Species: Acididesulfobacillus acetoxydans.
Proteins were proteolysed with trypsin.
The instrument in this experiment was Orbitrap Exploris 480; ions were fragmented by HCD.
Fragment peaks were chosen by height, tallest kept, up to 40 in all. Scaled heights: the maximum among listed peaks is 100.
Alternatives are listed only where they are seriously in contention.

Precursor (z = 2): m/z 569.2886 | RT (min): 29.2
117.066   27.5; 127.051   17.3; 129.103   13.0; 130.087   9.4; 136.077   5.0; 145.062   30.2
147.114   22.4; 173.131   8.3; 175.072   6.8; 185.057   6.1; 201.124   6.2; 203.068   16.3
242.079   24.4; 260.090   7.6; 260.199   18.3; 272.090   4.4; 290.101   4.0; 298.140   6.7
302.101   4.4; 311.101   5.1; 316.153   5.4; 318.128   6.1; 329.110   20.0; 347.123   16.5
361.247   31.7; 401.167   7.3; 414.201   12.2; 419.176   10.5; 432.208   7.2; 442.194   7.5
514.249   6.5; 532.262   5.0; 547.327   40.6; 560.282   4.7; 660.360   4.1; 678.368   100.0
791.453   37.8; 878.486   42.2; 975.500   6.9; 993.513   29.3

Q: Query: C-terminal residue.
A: K = lysine.

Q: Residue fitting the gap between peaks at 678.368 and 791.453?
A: The two peaks differ by 113.085; this matches leucine or isoleucine (L/I), residue mass 113.084.

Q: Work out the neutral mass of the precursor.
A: 1136.563 Da; that is (m/z − 1.00728) times 2.

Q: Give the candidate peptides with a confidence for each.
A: GSDSIMWTLK
Confidence in the match: 99%

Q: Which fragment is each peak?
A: a2 (117.066) | b2-18 (127.051) | y1-18 (129.103) | y1-17 (130.087) | b2 (145.062) | y1 (147.114) | internal SI-28 (173.131) | internal SD-28 (175.072) | internal SD-18 (185.057) | internal SI (201.124) | internal SD (203.068) | b3-18 (242.079) | b3 (260.090) | y2 (260.199) | internal SDS-18 (272.090) | internal SDS (290.101) | internal DSI-18 (298.140) | internal DSI (316.153) | internal MW (318.128) | b4-18 (329.110) | b4 (347.123) | y3 (361.247) | internal MWT-18 (401.167) | internal MWT (419.176) | b5-18 (442.194) | y9-17^2 (532.262) | y4 (547.327) | prec-18^2 (560.282) | y5-18 (660.360) | y5 (678.368) | y6 (791.453) | y7 (878.486) | y8-18 (975.500) | y8 (993.513)

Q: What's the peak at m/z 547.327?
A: m/z 547.327 = y4; the last 4 residues (WTLK), charge 1+.

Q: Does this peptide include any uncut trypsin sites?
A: No, none.

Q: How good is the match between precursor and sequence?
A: The m/z calculates to 569.2841, so the error is +7.9 ppm.